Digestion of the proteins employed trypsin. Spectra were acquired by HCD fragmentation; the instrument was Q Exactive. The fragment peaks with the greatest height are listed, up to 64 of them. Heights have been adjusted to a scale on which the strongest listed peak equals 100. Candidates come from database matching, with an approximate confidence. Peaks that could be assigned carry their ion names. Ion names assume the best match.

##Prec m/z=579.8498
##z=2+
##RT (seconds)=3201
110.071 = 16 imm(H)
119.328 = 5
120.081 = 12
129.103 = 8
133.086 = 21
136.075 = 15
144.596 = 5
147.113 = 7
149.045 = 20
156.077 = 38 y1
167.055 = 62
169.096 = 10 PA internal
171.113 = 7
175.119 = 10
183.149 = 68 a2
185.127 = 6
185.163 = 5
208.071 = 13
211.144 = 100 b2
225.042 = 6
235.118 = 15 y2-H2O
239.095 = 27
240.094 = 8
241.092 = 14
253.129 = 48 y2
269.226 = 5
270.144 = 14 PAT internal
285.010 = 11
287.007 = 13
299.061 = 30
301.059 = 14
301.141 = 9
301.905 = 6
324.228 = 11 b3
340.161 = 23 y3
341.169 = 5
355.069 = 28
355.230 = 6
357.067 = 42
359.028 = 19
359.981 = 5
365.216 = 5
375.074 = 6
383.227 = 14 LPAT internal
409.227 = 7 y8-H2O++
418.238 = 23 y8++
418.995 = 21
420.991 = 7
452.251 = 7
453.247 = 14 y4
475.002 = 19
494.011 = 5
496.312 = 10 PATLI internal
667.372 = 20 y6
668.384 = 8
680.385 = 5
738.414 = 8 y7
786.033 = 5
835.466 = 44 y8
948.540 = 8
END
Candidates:
1) LPLPATLISPH: 99%
PTMs: none; Chemical formula: C55H91N13O14; Precursor error: +3.6 ppm; Intensity explained: 47%; Cleavages seen: 8 of 10; Residues whose order the peaks leave open: L1-P2, T6-L7